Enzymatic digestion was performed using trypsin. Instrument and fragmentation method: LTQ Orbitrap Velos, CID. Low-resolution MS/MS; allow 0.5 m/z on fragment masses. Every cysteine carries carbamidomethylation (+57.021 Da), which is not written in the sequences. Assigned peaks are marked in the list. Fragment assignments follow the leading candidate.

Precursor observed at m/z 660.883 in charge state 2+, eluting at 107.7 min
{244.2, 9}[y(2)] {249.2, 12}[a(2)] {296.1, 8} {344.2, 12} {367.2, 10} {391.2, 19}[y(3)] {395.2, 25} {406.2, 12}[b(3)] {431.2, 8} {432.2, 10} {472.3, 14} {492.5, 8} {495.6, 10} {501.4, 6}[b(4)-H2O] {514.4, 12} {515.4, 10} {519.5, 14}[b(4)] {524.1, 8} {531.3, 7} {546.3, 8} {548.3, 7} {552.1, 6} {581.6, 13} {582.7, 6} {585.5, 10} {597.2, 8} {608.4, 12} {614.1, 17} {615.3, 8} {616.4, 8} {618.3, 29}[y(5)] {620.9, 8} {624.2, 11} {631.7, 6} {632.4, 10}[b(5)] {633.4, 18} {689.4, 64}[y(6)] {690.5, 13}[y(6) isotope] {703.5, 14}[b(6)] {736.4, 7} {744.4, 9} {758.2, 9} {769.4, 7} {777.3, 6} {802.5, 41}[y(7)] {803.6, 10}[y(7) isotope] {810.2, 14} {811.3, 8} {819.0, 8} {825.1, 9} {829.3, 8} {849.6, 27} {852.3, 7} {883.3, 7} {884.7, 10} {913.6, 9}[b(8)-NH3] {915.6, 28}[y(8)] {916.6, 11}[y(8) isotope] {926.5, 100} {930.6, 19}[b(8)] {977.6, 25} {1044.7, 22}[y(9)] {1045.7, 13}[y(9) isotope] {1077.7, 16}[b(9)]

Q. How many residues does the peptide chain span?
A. 11 residues long.

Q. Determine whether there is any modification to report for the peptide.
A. No, nothing to report.

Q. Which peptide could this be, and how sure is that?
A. YLELLANIFPK (confident)

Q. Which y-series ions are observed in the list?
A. y2, y3, y5, y6, y7, y8 and y9.

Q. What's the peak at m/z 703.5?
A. The ion observed at m/z 703.5 is b(6). It represents the first 6 residues (YLELLA), charge 1+.

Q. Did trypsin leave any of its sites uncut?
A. No site was missed.